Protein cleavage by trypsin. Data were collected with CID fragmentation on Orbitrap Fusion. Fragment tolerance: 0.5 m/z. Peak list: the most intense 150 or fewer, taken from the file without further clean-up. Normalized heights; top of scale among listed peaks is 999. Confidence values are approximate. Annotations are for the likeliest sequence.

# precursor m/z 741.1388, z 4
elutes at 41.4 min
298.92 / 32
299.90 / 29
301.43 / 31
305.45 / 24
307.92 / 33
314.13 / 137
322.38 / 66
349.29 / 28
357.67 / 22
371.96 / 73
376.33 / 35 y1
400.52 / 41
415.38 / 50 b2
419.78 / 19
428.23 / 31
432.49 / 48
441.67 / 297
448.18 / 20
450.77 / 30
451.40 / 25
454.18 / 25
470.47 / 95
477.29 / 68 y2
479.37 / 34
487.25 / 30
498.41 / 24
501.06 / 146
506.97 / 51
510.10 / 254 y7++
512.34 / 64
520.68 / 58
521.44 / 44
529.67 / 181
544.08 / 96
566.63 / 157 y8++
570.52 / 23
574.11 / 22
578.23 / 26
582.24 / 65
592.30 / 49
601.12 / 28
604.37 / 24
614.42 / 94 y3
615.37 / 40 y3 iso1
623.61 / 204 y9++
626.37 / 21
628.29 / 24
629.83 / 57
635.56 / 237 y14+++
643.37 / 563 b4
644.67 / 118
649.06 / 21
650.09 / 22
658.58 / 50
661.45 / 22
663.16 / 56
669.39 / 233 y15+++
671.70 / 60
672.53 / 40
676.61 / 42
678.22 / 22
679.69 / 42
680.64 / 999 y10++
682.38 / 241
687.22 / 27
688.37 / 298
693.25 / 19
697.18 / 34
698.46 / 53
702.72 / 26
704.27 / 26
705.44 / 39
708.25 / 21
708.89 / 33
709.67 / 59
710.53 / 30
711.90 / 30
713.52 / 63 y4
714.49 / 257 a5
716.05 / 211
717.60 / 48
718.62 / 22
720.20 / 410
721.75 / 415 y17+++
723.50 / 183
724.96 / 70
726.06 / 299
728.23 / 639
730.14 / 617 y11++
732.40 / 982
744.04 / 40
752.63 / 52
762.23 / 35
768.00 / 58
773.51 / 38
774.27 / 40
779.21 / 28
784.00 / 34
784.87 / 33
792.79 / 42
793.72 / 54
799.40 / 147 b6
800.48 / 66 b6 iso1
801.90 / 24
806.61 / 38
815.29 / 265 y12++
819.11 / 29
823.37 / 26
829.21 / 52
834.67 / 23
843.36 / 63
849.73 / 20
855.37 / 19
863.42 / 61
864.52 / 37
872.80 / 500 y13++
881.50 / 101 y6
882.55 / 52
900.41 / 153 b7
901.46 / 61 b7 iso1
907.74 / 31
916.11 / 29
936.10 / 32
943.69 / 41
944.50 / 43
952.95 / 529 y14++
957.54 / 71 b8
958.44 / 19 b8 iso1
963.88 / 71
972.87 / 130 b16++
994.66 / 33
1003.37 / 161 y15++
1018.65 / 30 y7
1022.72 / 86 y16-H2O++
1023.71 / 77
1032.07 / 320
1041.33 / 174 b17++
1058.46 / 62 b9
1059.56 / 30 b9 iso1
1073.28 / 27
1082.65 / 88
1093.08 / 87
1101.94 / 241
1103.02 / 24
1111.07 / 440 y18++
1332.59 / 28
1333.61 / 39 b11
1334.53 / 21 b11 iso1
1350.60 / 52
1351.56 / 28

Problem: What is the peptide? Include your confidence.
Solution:
1. (tmt)-ANNNVGTGTC(cam)DK(ac)VNNIHPAVHTK(tmt) (confident)